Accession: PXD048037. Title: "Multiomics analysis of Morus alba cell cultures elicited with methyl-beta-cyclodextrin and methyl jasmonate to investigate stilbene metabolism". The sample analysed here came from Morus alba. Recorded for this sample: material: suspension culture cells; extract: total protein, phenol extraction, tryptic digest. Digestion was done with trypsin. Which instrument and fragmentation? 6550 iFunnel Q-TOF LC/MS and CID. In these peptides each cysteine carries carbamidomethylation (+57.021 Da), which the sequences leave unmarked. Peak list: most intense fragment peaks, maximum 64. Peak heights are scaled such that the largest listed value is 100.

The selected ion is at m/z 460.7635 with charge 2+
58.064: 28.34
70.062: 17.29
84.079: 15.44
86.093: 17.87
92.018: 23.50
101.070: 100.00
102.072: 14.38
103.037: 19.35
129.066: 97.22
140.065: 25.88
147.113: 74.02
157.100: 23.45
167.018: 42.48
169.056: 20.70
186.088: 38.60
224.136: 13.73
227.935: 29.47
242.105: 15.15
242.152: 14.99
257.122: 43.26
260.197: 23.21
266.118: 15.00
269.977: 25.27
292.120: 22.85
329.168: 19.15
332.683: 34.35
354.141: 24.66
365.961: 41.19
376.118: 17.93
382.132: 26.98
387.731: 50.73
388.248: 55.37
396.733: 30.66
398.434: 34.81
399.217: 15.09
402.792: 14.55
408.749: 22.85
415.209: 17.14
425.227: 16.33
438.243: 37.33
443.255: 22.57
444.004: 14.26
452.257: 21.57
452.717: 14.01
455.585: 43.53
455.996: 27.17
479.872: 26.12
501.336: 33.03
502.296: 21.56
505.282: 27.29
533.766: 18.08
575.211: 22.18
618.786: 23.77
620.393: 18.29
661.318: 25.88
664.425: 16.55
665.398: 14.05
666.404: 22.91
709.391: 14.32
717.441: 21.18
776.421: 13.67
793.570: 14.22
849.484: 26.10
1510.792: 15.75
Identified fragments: y1 at 147.113, y2 at 260.197, y3 at 388.248, y4 at 501.336, y6 2+ at 396.733, y7 at 849.484, b2 at 129.066, b3 at 257.122, b6 at 661.318, a2 at 101.070, parent-NH3 2+ at 452.257, K-NH3 immonium at 84.079, a2 13C at 102.072
Best hit: AGQYLQLK 0.99
Explained intensity: 32%
Bond coverage: 7 of 7
Source protein: Fruit protein (L484_025863, W9R2Q3)
Precursor neutral mass: 919.512 Da
Residues the ladder does not order: none